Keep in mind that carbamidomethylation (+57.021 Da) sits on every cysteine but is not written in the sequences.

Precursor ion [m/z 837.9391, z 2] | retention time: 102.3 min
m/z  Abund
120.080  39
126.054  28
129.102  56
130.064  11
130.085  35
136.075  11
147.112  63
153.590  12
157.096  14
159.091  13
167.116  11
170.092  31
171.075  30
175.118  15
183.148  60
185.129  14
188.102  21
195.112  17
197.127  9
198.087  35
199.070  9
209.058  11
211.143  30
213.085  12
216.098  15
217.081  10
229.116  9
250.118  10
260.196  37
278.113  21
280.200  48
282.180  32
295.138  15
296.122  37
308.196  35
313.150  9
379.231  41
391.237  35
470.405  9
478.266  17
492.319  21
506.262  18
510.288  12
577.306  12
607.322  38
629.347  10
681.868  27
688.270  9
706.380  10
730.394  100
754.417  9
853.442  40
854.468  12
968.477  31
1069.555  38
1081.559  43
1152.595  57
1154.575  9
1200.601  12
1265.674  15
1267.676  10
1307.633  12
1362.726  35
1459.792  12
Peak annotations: y(1) +K at 147.112, y(2) +L at 260.196, y(3) +M at 391.237, y(4) +D at 506.262, y(6) +VT at 706.380, y(7) +F at 853.442, y(8) +D at 968.477, y(9) +L at 1081.559, y(10) +A at 1152.595, y(11) +I at 1265.674, y(12) +P at 1362.726, y(12) 2+ at 681.868, y(13) +P at 1459.792, y(13) 2+ at 730.394, b(2) +QS at 216.098, b(3) +P at 313.150, y(1)-H2O at 129.102, y(1)-NH3 at 130.085, b(2)-H2O at 198.087, b(2)-NH3 at 199.070, b(3)-H2O at 295.138, b(3)-NH3 at 296.122, b(6)-NH3 at 577.306, a(2) at 188.102, PP-CO internal at 167.116, PI-CO internal at 183.148, IA internal at 185.129, PP internal at 195.112, PI internal at 211.143, TD internal at 217.081, LD internal at 229.116, PIA internal at 282.180, PPI internal at 308.196, PPIA internal at 379.231, PPIAL internal at 492.319, PIALD internal at 510.288, imm F at 120.080
Peptide call: QSPPIALDFVTDMLK
Posterior probability: 0.99
Modified residues: none
Calculated monoisotopic mass: 1673.8698 Da
Error: -3.7 ppm
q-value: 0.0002
Protein: Light-independent protochlorophyllide reductase subunit B-like C-terminal domain-containing protein (NITMOv2_0362, A0A0K2G763)
Species: Nitrospira moscoviensis
Observed mass: 1673.864 Da

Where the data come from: This sample is of Nitrospira moscoviensis origin. The sample: run type: fraction series; strain: M-1; genome: NZ_CP011801.1; material: cells; medium: NOB mineral salts medium with nitrite; setting: membrane bioreactor, steady state; extract: soluble protein fraction, high pH reversed-phase fractionated; fraction: high pH fraction 7. Protein cleavage by trypsin. Instrument = Q Exactive.